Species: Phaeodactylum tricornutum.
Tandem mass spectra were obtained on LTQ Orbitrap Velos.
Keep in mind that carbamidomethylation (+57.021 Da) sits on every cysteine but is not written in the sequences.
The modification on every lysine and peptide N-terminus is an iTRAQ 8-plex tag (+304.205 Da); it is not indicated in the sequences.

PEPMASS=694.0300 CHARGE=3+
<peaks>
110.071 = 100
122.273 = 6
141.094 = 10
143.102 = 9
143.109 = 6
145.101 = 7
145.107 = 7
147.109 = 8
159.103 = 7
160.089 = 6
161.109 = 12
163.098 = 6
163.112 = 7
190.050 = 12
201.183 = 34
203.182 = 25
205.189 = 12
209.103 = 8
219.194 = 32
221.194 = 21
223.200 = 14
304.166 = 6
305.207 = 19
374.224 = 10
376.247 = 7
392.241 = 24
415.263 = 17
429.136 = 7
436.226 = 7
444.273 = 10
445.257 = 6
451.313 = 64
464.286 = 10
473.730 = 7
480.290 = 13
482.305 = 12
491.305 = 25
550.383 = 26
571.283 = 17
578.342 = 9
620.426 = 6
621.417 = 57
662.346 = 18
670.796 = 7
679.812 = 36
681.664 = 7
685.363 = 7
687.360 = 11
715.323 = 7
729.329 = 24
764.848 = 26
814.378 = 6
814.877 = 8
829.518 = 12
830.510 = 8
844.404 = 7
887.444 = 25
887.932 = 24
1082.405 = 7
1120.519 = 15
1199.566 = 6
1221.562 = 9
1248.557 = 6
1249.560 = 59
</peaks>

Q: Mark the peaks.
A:
  451.313 y1+
  550.383 y2+
  621.417 y3+
  829.518 y5+
  415.263 y5++
  392.241 b1+
  491.305 b2+
  578.342 b3+
  110.071 H immonium
  305.207 whole tag
  830.510 y5+ isotope

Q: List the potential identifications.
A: SVSNDWEEHAAVK (confidence 0.99)

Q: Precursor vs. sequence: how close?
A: The m/z calculates to 694.0355, so the error is -7.9 ppm.

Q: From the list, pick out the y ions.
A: y1, y2, y3 and y5.

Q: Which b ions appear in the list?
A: b1, b2 and b3.

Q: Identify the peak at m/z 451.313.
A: The peak at m/z 451.313 belongs to y1+, i.e. the last residue (K), charge 1+.